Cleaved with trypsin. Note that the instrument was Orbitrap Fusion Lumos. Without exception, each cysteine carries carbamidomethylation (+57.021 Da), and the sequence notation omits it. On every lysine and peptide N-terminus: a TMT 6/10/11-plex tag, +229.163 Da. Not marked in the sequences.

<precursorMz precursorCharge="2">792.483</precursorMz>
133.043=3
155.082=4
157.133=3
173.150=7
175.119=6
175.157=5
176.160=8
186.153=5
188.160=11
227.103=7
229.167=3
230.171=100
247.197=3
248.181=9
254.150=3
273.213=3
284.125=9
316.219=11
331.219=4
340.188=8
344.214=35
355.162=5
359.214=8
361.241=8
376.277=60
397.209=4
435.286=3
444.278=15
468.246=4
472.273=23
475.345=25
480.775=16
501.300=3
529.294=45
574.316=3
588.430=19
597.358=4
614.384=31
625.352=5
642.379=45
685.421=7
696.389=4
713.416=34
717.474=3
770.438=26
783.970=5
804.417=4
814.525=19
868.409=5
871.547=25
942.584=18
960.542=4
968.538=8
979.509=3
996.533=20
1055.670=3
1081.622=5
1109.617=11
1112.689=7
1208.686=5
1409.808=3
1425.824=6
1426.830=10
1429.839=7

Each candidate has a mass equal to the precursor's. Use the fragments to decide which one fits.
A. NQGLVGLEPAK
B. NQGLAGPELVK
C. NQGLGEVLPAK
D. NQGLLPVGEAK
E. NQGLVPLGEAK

B, that is, NQGLAGPELVK. Matched b and y ions stand at 9 for A, 18 for B, 9 for C, 9 for D and 9 for E.

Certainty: 0.99
Assigned peaks: 230.17 is cleaved tag; 376.28 is y1; 529.29 is b3; 642.38 is b4; 344.21 is b1; 713.42 is b5; 614.38 is a4; 770.44 is b6; 871.55 is y6; 475.35 is y2; 472.27 is b2; 996.53 is b8; 814.53 is y5; 588.43 is y3; 942.58 is y7; 444.28 is a2; 1109.62 is b9; 316.22 is a1; 284.13 is int. GPE; 968.54 is a8; 340.19 is int. PEL; 227.10 is int. PE; 685.42 is a5; 1112.69 is y9; 783.97 is precursor-NH3++; 1208.69 is b10; 1081.62 is a9; 625.35 is b4-NH3; 355.16 is int. AGPE; 397.21 is int. GPEL; 696.39 is b5-NH3; 155.08 is int. GP; 501.30 is a3; 717.47 is y4; 979.51 is b8-NH3; 1055.67 is y8